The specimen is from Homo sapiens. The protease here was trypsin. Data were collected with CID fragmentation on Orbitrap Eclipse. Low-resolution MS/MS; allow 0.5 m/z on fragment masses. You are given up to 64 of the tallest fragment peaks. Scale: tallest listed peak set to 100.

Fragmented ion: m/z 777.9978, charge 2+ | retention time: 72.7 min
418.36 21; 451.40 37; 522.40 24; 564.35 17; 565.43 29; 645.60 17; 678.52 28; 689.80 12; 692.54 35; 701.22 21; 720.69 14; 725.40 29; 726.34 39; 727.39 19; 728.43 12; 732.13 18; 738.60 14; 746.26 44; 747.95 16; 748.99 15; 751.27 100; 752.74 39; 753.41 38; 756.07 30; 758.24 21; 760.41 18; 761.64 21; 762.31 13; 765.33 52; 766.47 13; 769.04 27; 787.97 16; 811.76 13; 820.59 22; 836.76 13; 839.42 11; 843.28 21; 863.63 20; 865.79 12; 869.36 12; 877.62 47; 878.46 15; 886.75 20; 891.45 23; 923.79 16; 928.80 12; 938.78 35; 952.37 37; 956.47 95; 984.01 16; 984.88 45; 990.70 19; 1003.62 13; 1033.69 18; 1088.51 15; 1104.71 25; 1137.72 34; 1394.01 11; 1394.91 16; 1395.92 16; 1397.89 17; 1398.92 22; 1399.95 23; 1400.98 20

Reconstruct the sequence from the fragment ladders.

The precursor's neutral mass is 1553.981 Da, given m/z 777.9978 and charge 2+.

The y ions, taken from the C-terminus, build up from water plus a proton (19.018):
y1 451.40: +432.38 = K(+304.21)
y2 522.40: +71.00 = A
y4 692.54: +170.14 = possibly A + V, or G + L/I (order not shown)
y5 820.59: +128.05 = Q
y6 877.62: +57.03 = G
y7 990.70: +113.08 = L/I
y8 1137.72: +147.02 = F
Subtract the last y ion from the whole peptide (MH+): 417.27 = L/I with the terminal +304.21

The b ladder begins at 1.007 (a proton) and is read from the N-terminus:
b1 418.36: +417.35 = L/I with the terminal +304.21
b2 565.43: +147.07 = F
b3 678.52: +113.09 = L/I
b5 863.63: +185.11 = possibly A + N, or G + Q (order not shown)
b7 1033.69: +170.06 = possibly A + V, or G + L/I (order not shown)
b8 1104.71: +71.02 = A
Last b ion to whole peptide (MH+, less water): 432.27 = K(+304.21)

Putting the steps together: [TMTpro]-LFLGQ[gap 170.06]AK[TMTpro]. This is not a full sequence. Read L as L or I.

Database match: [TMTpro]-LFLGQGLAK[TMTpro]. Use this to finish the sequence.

GL weighs 170.106, for the gap of 170.06.
Total: 1553.979 Da calculated, 1553.981 Da from the precursor.

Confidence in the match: confident, 99%
Peak annotations: 451.40 y1+, 522.40 y2+, 692.54 y4+, 820.59 y5+, 877.62 y6+, 990.70 y7+, 1137.72 y8+, 418.36 b1+, 565.43 b2+, 678.52 b3+, 863.63 b5+, 1033.69 b7+, 1104.71 b8+, 769.04 precursor-H2O++, 878.46 y6+ isotope